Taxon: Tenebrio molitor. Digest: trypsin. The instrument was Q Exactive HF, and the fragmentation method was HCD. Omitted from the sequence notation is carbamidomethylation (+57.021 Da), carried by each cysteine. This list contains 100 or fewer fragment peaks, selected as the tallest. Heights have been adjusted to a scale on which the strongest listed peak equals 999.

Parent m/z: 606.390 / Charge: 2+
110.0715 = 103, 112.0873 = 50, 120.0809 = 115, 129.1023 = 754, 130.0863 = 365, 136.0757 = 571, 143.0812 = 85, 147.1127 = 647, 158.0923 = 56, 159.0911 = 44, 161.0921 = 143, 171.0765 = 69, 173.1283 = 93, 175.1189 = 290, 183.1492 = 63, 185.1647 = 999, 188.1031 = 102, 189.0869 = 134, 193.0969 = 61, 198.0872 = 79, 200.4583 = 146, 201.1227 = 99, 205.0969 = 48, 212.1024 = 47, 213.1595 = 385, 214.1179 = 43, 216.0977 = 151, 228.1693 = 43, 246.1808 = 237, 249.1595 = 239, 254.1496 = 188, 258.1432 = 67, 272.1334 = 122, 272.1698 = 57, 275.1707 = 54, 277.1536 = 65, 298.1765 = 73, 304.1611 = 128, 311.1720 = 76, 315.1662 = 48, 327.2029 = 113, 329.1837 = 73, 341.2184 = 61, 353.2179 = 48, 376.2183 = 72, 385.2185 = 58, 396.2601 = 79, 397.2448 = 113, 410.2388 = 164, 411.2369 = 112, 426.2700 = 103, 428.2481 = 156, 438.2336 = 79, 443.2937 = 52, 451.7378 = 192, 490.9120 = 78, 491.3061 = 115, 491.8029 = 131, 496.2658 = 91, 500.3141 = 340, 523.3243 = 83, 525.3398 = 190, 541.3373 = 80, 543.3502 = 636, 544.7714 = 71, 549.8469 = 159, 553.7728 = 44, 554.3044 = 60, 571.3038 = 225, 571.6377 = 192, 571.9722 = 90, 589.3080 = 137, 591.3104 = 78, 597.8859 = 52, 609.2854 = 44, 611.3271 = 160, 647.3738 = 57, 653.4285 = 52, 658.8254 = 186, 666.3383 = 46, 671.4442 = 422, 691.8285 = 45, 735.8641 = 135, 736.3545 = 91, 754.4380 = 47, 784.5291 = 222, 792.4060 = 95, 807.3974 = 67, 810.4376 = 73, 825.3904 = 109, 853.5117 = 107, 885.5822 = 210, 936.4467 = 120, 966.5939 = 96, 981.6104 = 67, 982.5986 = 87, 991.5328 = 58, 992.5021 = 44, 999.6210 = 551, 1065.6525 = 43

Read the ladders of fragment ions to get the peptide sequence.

Converting the precursor at m/z 606.390 (2+) to neutral mass gives 1210.765 Da.

In the y series, reading runs from the C-terminus and begins at water plus a proton (19.018):
y1 147.1127: +128.0949 = K
y2 246.1808: +99.0681 = V
y? 543.3502: +297.1694 = a gap (residues unknown)
y? 671.4442: +128.0940 = K
y? 784.5291: +113.0849 = L/I
y? 885.5822: +101.0531 = T
y? 999.6210: +114.0388 = N
Last y -> MH+ (whole peptide): 212.15 = a gap consistent with L/I + V

Starting from a proton (1.007), the b series reads from the N-terminus:
b2 213.1595: +212.1522 = a gap consistent with L/I + V
b3 327.2029: +114.0434 = N
b4 428.2481: +101.0452 = T
b5 541.3373: +113.0892 = L/I
b? 853.5117: +312.1744 = a gap (residues unknown)
b? 966.5939: +113.0822 = L/I
Last b ion to whole peptide (MH+, less water): 227.17 = a gap consistent with K + V

The complement of y 543.3502 lies 184.08 from b 853.5117: a gap consistent with P + S

Combined: (212.1522 Da)NTLK(184.08 Da)LVK. These steps give only the mass of each gap. Any L could be I.

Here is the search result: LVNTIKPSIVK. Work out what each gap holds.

212.1522: LV, 212.152 by calculation
184.08: PS, 184.085 by calculation
Its calculated mass is 1210.765 Da, and the precursor gives 1210.765.

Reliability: firm
Fragment annotation: y1-H2O (129.1023), y1-NH3 (130.0863), y1 (147.1127), int. SI-CO (173.1283), a2 (185.1647), int. NT-CO (188.1031), int. NT-H2O (198.0872), int. SI (201.1227), b2 (213.1595), int. VN (214.1179), int. NT (216.0977), y2-H2O (228.1693), y2 (246.1808), int. PSI (298.1765), int. NTI-H2O (311.1720), int. VNT (315.1662), b3 (327.2029), int. NTI (329.1837), int. PSIV (397.2448), b4-H2O (410.2388), int. IKPS (426.2700), b4 (428.2481), y8²⁺ (443.2937), y9-H2O²⁺ (491.3061), y9-NH3²⁺ (491.8029), y9²⁺ (500.3141), b5-H2O (523.3243), y5-H2O (525.3398), b5 (541.3373), y5 (543.3502), y10²⁺ (549.8469), y6-H2O (653.4285), y6 (671.4442), y7 (784.5291), b8 (853.5117), y8 (885.5822), b9 (966.5939), y9-H2O (981.6104), y9-NH3 (982.5986), y9 (999.6210)